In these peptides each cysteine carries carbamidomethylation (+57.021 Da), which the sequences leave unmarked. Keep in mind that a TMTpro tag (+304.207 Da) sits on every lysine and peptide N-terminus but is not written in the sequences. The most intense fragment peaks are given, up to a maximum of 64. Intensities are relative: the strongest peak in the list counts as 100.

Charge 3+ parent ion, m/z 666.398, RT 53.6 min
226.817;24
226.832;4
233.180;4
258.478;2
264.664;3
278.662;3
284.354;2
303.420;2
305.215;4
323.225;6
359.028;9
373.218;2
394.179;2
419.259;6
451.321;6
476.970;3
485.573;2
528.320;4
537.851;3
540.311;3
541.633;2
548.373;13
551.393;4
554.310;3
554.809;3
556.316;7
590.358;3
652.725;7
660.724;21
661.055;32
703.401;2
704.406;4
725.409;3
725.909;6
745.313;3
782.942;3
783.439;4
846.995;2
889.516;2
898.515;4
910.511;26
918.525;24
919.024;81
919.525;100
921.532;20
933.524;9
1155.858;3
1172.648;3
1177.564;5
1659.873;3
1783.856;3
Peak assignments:
y1 +K: 451.321
y2 +P: 548.373
y7^2: 537.851
b2 +RE: 590.358
b7^2: 554.310
b10^2 +VSR: 725.409
p-NH3^3: 660.724
tag ion: 305.215
b7^2 13C: 554.809
p-NH3^3 13C: 661.055
b10^2 13C: 725.909
Best hit: REGFELAVSRPK 90%
Modifications: only the fixed ones; Chemical formula: C77[13C]14H151N21[15N]4O24; Monoisotopic mass: 1996.1715 Da; Matched intensity: 19%; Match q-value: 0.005; Residues whose order the peaks leave open: R1-E2, G3-E5, L6-A7, V8-R10

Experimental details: The proteins were cleaved with trypsin. Acquisition was done on Orbitrap Fusion Lumos.